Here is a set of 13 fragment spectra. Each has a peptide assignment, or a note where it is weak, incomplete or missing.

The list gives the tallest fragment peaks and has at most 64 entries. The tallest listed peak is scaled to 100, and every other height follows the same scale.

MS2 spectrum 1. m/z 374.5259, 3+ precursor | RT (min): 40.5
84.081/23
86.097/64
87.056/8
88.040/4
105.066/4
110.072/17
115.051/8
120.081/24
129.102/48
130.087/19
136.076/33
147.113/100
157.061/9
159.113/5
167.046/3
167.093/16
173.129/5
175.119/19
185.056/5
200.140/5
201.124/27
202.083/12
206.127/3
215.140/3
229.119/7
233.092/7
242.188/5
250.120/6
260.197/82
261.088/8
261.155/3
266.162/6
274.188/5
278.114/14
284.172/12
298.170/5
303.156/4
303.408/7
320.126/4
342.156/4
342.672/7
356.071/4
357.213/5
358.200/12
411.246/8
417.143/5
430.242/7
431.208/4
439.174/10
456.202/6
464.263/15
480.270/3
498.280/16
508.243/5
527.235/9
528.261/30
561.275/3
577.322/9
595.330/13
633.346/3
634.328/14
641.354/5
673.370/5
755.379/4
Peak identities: {"y1": 175.119, "y2": 274.188, "y3": 411.246, "y3^2+": 206.127, "y4": 498.280, "y5": 595.330, "y5^2+": 298.170, "b2": 342.156, "b3": 456.202, "b4": 527.235, "y4-H2O": 480.270, "y5-H2O": 577.322, "b3-NH3": 439.174, "a1": 167.093, "imm(N)": 87.056, "imm(H)": 110.072, "imm(F)": 120.081}
Sequences that fit: {"(+57.02)-HFNAPSHVR": "45%", "H(+57.02)FNAPSHVR": "25%"}

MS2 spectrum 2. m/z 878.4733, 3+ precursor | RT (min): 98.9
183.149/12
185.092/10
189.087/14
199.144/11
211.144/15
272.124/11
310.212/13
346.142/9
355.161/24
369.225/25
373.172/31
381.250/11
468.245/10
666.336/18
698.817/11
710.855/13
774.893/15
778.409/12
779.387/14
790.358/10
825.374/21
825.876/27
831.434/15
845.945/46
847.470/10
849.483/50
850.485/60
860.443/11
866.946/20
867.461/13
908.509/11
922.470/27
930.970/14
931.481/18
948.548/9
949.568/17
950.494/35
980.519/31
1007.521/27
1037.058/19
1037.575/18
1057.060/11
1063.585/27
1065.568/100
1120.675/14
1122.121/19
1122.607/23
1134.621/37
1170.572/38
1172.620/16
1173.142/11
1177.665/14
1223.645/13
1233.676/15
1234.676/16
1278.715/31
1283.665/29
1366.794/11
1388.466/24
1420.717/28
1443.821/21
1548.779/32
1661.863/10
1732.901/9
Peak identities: {"y5": 666.336, "y8": 1007.521, "y9": 1170.572, "y10": 1283.665, "y11": 1420.717, "y11^2+": 710.855, "y13": 1548.779, "y13^2+": 774.893, "y14": 1661.863, "y14^2+": 831.434, "y15": 1732.901, "y15^2+": 866.946, "y16^2+": 930.970, "y17^2+": 980.519, "y18^2+": 1037.058, "y19^2+": 1065.568, "y20^2+": 1122.121, "y21^2+": 1172.620, "b2": 189.087, "y16-NH3^2+": 922.470, "y19-NH3^2+": 1057.060, "b3-H2O": 272.124, "b4-H2O": 373.172}
Sequences that fit: {"STTTIGLVQALGAHLYQNVFAC(+57.02)VR(+14.02)": "85%"}
Monoisotopic mass: 2632.3795 Da | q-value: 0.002 | Protein: C-1-tetrahydrofolate synthase, cytoplasmic (MTHFD1, P11586) | Residues whose order the peaks leave open: S1-T2, G12-A13, Q17-V19, F20-R24

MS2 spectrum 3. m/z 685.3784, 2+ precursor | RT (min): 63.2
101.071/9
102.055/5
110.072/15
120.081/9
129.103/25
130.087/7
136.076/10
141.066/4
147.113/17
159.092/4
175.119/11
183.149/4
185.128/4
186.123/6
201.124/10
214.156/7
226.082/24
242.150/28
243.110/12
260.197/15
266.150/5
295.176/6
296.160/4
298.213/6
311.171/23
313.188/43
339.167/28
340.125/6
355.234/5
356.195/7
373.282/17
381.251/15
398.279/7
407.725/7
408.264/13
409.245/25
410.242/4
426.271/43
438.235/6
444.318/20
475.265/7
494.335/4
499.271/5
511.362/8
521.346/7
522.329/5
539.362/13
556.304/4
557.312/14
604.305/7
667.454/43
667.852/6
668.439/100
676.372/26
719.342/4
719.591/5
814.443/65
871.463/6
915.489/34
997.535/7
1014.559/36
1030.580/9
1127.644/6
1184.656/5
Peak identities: {"y1": 175.119, "y4": 475.265, "y5": 604.305, "y7": 814.443, "y7^2+": 407.725, "y8": 915.489, "y9": 1014.559, "y10": 1127.644, "y11": 1184.656, "b2": 243.110, "b3": 356.195, "b5": 556.304, "y9-NH3": 997.535, "y9-NH3^2+": 499.271, "b2-NH3": 226.082, "b3-NH3": 339.167, "b4-NH3": 438.235, "parent-H2O^2+": 676.372, "imm(Q)": 101.071, "imm(E)": 102.055}
Sequences that fit: {"(+57.02)-QGIVTPIEAQTR": "55%"}

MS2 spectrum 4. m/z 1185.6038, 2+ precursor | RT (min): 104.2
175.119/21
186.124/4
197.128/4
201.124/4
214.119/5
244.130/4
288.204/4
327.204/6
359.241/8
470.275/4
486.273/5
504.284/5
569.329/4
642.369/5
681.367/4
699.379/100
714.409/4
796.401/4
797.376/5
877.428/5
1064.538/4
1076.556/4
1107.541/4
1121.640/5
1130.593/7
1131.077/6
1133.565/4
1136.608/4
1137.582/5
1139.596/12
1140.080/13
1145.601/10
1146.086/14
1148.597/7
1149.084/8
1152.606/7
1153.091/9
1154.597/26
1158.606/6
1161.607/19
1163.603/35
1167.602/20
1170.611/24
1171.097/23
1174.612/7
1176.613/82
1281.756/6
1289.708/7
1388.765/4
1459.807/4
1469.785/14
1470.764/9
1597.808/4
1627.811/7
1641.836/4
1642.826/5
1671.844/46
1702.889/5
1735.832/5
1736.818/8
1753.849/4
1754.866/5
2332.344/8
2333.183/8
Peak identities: {"y1": 175.119, "y2": 288.204, "y3": 359.241, "y7": 699.379, "y16": 1753.849, "y16^2+": 877.428, "b3": 244.130, "b5": 504.284, "b15": 1671.844, "y4-H2O": 470.275, "y7-H2O": 681.367, "y16-H2O": 1735.832, "y16-NH3": 1736.818, "b5-H2O": 486.273, "parent-H2O^2+": 1176.613, "internal LS": 201.124, "y16 isotope": 1754.866}
Sequences that fit: {"TAAFLLPILSQIYSDGPGEALR plus a calcium ion in place of two protons (+37.947 Da), site not determined": "40%"}

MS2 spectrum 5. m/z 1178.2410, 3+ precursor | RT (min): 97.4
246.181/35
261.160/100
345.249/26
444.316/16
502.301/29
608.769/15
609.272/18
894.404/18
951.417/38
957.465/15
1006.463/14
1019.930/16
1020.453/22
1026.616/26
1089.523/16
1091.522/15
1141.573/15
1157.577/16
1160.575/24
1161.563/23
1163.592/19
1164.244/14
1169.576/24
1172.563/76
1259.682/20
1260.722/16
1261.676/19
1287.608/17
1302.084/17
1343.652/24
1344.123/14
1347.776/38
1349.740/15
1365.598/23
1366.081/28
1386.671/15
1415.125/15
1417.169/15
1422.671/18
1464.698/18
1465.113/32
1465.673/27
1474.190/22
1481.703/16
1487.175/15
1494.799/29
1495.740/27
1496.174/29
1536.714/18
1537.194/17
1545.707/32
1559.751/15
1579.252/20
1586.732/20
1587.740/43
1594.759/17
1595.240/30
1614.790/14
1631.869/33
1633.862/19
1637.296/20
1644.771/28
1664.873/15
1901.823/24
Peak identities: {"y2": 246.181, "y3": 345.249, "y4": 444.316, "y10": 1026.616, "y12": 1260.722, "y13": 1347.776, "y14": 1494.799, "y15": 1631.869, "y30^3+": 1091.522, "b2": 261.160, "b17": 1901.823, "b18^2+": 1019.930, "b29^2+": 1594.759, "y26-H2O^2+": 1464.698, "b27-NH3^2+": 1487.175, "parent-NH3^3+": 1172.563}
Sequences that fit: {"LFVGGLNFNTDEQALEDHFSSFGPISEVVVVK with a calcium ion in place of two protons (+37.947 Da) (unlocalised)": "40%"}

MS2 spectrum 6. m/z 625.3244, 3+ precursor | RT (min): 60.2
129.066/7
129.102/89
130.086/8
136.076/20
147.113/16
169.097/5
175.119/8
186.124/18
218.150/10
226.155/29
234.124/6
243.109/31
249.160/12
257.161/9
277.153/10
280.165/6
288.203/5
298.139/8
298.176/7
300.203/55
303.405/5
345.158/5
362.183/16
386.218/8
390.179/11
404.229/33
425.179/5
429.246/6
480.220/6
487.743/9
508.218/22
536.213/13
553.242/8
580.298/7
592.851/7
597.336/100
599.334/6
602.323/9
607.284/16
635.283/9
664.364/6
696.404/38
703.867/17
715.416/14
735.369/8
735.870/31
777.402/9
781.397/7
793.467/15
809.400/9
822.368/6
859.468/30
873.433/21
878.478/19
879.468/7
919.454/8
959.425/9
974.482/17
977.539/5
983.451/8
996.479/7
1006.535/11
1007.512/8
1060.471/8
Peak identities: {"y1": 147.113, "y2": 218.150, "y7": 822.368, "y8": 959.425, "y8^2+": 480.220, "y9": 1060.471, "y13^2+": 735.870, "y14^2+": 809.400, "b2": 129.066, "b3": 257.161, "b4": 404.229, "y1-H2O": 129.102, "y1-NH3": 130.086, "y9-CH4SO": 996.479, "y13-CH4SO^2+": 703.867, "y14-CH4SO^2+": 777.402, "b4-H2O": 386.218}
Sequences that fit: {"AGKFPSLLTHN(+0.98)ENM(+15.99)VAK": "55%", "AGKFPSLLTHNEN(+0.98)M(+15.99)VAK": "40%"}
Protein: Large ribosomal subunit protein uL1 (RPL10A, P62906)

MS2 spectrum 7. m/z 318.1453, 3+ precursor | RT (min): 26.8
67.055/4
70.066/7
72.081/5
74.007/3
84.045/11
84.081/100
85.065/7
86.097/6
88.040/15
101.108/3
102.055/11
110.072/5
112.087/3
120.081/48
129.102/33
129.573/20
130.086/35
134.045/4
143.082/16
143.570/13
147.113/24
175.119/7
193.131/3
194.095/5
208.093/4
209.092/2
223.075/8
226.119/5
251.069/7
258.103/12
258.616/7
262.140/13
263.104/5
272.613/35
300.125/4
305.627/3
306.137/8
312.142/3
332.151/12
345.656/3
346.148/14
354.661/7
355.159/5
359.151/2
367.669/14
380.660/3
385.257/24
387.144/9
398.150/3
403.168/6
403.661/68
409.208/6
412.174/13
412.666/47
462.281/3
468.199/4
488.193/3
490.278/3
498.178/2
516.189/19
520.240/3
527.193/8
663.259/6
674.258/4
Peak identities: {"y1": 147.113, "y2": 262.140, "y3": 409.208, "b3^2+": 208.093, "b4^2+": 272.613, "b5^2+": 346.148, "b6^2+": 403.661, "y1-H2O": 129.102, "y1-NH3": 130.086, "y4-H2O": 520.240, "b2-H2O^2+": 143.570, "b3-NH3": 398.150, "b4-NH3": 527.193, "b5-NH3": 674.258, "parent-H2O^3+": 312.142, "imm(E-H2O)": 84.045, "imm(K-NH3)": 84.081, "imm(D)": 88.040, "imm(K)": 101.108, "imm(E)": 102.055, "imm(R-NH3)": 112.087, "imm(F)": 120.081}
Sequences that fit: {"M(+15.99)RE(-18.01)EFDK": "75%", "M(+15.99)REE(-18.01)FDK": "15%"}
Protein: Cleavage and polyadenylation specificity factor subunit 5 (NUDT21, O43809)

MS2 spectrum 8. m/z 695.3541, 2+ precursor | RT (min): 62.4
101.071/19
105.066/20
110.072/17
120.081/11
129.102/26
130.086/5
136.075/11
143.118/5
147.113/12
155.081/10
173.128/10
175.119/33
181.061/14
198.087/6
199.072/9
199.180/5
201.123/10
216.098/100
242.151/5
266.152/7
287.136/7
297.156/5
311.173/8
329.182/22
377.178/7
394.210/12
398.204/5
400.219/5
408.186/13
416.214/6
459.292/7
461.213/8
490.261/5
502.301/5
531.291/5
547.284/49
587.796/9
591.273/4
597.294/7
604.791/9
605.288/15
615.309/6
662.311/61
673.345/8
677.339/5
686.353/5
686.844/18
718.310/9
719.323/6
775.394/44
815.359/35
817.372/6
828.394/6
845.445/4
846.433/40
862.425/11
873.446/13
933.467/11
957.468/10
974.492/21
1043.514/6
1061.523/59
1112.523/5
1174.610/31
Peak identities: {"y1": 175.119, "y3": 377.178, "y4": 490.261, "y5": 547.284, "y6": 662.311, "y7": 775.394, "y8": 846.433, "y9": 974.492, "y10": 1061.523, "y11": 1174.610, "b2": 216.098, "b3": 329.182, "b4": 416.214, "b6": 615.309, "y9-NH3": 957.468, "y10-H2O": 1043.514, "b2-H2O": 198.087, "b2-NH3": 199.072, "b3-H2O": 311.173, "b4-H2O": 398.204, "b6-H2O": 597.294, "parent-H2O^2+": 686.353, "parent-NH3^2+": 686.844, "internal LS-CO": 173.128, "internal LS": 201.123, "internal QL": 242.151, "internal SQA": 287.136, "internal LSQA": 400.219, "imm(Q)": 101.071}
Sequences that fit: {"SQLSQALN(+0.98)GLSDR": "99%"}
Monoisotopic mass: 1388.6896 Da | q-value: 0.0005 | Protein: E3 ubiquitin-protein ligase TRIM9 (TRIM9, Q9C026) | Residues whose order the peaks leave open: S1-Q2, S11-D12

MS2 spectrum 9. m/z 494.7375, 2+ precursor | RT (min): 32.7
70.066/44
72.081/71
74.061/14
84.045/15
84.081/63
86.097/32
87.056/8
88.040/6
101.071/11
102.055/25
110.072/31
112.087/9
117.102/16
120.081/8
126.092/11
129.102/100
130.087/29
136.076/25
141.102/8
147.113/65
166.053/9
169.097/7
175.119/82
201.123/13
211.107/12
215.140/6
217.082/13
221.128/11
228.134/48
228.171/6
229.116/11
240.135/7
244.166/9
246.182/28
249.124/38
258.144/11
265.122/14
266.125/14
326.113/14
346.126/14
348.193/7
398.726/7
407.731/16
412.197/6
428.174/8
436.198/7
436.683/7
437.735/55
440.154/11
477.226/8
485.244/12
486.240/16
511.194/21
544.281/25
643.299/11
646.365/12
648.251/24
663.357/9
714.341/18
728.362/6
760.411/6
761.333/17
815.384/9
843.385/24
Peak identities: {"y1": 175.119, "y2": 326.113, "y3": 440.154, "y4": 511.194, "y5": 648.251, "y6": 761.333, "b2": 228.134, "b6": 663.357, "y7-NH3^2+": 436.683, "b2-NH3": 211.107, "imm(V)": 72.081, "imm(Q-NH3)": 84.045, "imm(L/I)": 86.097, "imm(N)": 87.056, "imm(Q)": 101.071, "imm(H)": 110.072, "imm(R-NH3)": 112.087}
Sequences that fit: {"VQIHANC(+47.98)R": "90%"}
Monoisotopic mass: 987.4556 Da | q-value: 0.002 | Protein: Cilia- and flagella-associated protein 20 (CFAP20, Q9Y6A4) | Residues whose order the peaks leave open: V1-Q2

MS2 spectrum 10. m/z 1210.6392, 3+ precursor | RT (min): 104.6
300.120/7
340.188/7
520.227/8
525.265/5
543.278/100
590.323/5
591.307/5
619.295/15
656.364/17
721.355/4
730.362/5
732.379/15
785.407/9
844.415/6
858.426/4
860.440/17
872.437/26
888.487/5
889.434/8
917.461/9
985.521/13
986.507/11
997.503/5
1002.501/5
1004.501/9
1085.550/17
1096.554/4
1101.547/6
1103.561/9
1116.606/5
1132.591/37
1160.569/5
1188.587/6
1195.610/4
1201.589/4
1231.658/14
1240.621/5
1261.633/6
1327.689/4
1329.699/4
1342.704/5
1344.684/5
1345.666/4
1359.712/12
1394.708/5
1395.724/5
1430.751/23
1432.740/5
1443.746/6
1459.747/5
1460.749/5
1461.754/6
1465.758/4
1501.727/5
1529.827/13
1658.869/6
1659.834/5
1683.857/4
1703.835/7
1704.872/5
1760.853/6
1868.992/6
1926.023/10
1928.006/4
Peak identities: {"y5": 543.278, "y6": 656.364, "y7": 785.407, "y8": 872.437, "y9": 985.521, "y10": 1132.591, "y11": 1231.658, "y12": 1359.712, "y13": 1430.751, "y14": 1529.827, "y15": 1658.869, "y17": 1868.992, "y18": 1926.023, "b4": 520.227, "b5": 619.295, "b6": 732.379, "b7": 860.440, "b8": 917.461, "b9": 1004.501, "b10": 1103.561, "b11": 1160.569, "b12": 1261.633, "b14": 1461.754, "b16": 1703.835, "b17": 1760.853, "y5-H2O": 525.265, "y12-NH3": 1342.704, "b10-H2O": 1085.550, "b13-H2O": 1344.684, "b13-NH3": 1345.666, "b14-H2O": 1443.746, "internal PSD": 300.120, "internal PLE": 340.188}
Sequences that fit: {"M(+15.99)LQMVLQGSVGTTVNQGPLEVAQVFLSEIPSDPK at M+1": "50%", "MLQM(+15.99)VLQGSVGTTVNQGPLEVAQVFLSEIPSDPK at M+1": "35%"}
Protein: Dedicator of cytokinesis protein 7 (DOCK7, Q96N67)

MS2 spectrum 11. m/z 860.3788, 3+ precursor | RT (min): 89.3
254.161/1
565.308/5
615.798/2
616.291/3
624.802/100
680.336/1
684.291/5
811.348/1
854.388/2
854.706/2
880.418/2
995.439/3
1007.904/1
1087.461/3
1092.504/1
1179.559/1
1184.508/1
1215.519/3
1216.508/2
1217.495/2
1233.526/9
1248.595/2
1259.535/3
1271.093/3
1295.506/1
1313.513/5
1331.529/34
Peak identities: {"y5": 565.308, "y6": 680.336, "y8": 880.418, "y9": 995.439, "y11": 1248.595, "y11^2+": 624.802, "y20^2+": 1184.508, "b10": 1087.461, "b11": 1216.508, "b12": 1331.529, "b18^2+": 1007.904, "y11-H2O^2+": 615.798, "y11-NH3^2+": 616.291, "b12-H2O": 1313.513, "parent-H2O^3+": 854.388, "parent-NH3^3+": 854.706, "internal PR": 254.161, "internal PRDAED": 684.291}
Sequences that fit: {"GGPPFAFVEFEDPRDAEDAVYGR and a calcium ion in place of two protons (+37.947 Da), position not fixed by the fragments": "40%"}

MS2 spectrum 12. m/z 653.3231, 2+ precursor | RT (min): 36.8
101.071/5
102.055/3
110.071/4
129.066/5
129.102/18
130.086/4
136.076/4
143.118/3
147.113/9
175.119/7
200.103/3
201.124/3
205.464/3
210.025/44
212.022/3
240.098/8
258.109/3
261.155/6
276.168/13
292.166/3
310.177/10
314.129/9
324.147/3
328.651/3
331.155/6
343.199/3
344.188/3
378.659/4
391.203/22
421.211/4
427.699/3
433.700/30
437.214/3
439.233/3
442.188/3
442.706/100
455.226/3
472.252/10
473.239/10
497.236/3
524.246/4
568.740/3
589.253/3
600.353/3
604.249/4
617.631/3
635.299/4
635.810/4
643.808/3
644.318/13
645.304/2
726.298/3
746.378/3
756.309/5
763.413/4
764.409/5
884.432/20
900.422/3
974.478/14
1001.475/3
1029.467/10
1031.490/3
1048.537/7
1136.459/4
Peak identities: {"y1": 147.113, "y2": 261.155, "y4": 472.252, "y5": 600.353, "y6": 763.413, "y9": 1048.537, "b2": 258.109, "y1-H2O": 129.102, "y1-NH3": 130.086, "y4-NH3": 455.226, "y5-NH3^2+": 292.166, "y6-NH3": 746.378, "b2-H2O": 240.098, "a1": 102.055, "parent-H2O^2+": 644.318, "imm(Q)": 101.071, "imm(Y)": 136.076}
Sequences that fit: {"EQGN(+0.98)IYKPNNK": "90%"}
Monoisotopic mass: 1304.6361 Da | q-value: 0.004 | Protein: Caveolin-1 (CAV1, Q03135) | Residues whose order the peaks leave open: E1-Q2, G3-I5, P8-N9

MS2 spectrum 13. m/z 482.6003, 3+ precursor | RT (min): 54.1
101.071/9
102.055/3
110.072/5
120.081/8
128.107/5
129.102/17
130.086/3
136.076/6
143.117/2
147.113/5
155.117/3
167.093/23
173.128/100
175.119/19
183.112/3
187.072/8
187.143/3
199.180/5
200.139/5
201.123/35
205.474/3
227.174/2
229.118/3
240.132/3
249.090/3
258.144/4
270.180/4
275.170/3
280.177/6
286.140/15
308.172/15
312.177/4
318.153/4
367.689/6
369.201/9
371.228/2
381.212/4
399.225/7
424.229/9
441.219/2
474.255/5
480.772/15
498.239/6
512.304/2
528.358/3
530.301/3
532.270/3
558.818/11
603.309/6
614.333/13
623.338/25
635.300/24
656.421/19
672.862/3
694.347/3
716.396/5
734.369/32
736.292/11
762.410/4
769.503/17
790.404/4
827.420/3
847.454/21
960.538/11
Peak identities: {"y1": 175.119, "y2": 369.201, "y3": 498.239, "y4": 635.300, "y4^2+": 318.153, "y5": 734.369, "y5^2+": 367.689, "y6": 847.454, "y6^2+": 424.229, "y7": 960.538, "y7^2+": 480.772, "y8^2+": 530.301, "y9^2+": 558.818, "y10^2+": 623.338, "b2": 201.123, "y10-H2O^2+": 614.333, "b2-H2O": 183.112, "a2": 173.128, "internal EG": 187.072, "internal LI-CO": 199.180, "internal LI": 227.174, "internal VE": 229.118, "internal GVL": 270.180, "internal VEG": 286.140, "internal EGVL": 399.225, "imm(E)": 102.055, "imm(H)": 110.072}
Sequences that fit: {"TVEGVLIVHEH(+57.02)R": "40%", "TVEGVLIVH(+57.02)EHR": "20%", "TVEGVLIVHE(+57.02)HR": "15%"}

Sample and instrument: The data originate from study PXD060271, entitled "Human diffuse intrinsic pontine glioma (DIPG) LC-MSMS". Organism: Homo sapiens. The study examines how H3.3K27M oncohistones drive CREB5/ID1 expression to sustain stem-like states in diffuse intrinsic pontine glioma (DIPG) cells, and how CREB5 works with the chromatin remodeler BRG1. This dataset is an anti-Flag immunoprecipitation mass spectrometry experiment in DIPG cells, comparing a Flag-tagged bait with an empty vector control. Digestion protease: trypsin. Instrument used: Q Exactive HF. Fragmentation used: HCD.